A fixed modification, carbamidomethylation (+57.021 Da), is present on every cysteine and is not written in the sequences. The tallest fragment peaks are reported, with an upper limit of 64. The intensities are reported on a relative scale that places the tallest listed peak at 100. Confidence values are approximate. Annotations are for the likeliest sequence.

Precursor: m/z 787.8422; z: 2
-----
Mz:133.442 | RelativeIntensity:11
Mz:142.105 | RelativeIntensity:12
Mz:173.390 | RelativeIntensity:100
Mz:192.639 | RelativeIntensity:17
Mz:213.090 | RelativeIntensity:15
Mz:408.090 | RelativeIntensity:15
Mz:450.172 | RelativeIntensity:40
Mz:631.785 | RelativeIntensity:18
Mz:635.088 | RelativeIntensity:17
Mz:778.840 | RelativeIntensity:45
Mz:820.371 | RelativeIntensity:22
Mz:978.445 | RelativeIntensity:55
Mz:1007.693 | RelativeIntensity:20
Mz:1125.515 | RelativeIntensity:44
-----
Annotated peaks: 820.371 = y(8) | 978.445 = y(10) +GT | 1125.515 = y(11) +F | 631.785 = y(12)^2+ +H | 450.172 = b(4) | 778.840 = prec-18^2+
Top hit: (-17.03)-QNSHFGTCSQVGGGR
Posterior probability: 90%
Precursor error: +0.4 ppm | Bonds covered: 4 of 14 | Protein: Putative transcriptional regulator YvhJ (yvhJ, A0A0D8FXJ1) | Position in protein: 91-105 | Precursor neutral mass: 1573.670 Da

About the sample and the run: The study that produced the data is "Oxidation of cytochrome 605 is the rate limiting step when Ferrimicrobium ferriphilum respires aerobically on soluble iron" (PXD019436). Organism: Ferrimicrobium acidiphilum DSM 19497. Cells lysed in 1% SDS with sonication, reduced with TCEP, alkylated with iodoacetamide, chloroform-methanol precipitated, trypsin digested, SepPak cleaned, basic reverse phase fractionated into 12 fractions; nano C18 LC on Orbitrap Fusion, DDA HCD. Sample details: run type: fraction series; strain: DSM 19497; material: cells; fraction: basic reverse phase fraction 02. The proteins were cleaved with trypsin. The instrument in this experiment was Orbitrap Fusion; ions were fragmented by HCD.